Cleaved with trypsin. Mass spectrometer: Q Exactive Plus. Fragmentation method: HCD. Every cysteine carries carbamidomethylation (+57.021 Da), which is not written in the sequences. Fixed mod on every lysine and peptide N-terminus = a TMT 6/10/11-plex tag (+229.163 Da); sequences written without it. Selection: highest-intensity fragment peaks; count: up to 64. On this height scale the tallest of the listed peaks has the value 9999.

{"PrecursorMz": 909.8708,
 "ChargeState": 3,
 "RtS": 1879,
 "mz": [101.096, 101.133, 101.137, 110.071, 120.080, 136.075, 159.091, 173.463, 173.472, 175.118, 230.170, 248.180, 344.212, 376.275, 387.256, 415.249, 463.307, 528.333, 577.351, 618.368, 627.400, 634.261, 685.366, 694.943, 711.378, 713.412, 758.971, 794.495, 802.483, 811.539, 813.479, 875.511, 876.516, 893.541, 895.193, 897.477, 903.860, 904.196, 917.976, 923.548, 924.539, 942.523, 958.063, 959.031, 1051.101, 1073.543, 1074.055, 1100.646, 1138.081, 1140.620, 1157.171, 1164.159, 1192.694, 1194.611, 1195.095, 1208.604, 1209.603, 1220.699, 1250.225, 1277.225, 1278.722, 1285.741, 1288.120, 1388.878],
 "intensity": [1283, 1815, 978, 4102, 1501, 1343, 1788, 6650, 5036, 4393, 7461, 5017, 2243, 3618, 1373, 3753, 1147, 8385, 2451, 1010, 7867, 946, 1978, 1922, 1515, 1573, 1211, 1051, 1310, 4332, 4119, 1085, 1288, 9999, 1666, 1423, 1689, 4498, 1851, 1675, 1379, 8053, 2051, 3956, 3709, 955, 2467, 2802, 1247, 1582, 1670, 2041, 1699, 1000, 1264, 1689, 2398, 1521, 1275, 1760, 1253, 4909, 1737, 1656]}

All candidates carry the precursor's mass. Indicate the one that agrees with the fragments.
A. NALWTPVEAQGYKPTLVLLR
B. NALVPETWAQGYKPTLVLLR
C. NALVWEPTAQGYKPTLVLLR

NALVWEPTAQGYKPTLVLLR, candidate C.

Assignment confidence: 0.99
Ions assigned: Imm-Y (136.075), Imm-W (159.091), y(1) (175.118), whole tag (230.170), b(1) (344.212), a(2) (387.256), b(2) (415.249), b(3) (528.333), b(4) (627.400), y(10)(2+) (694.943), y(11)(2+) (758.971), y(12)(2+) (794.495), y(7) (811.539), b(5) (813.479), y(14)(2+) (893.541), precursor-18(3+) (903.860), precursor-17(3+) (904.196), b(6) (942.523), y(15)(2+) (958.063), b(13)(2+) (959.031), y(16)(2+) (1051.101), b(8) (1140.620), y(18)(2+) (1157.171), b(17)(2+) (1164.159), y(19)(2+) (1192.694), b(18)(2+) (1220.699), y(10) (1388.878)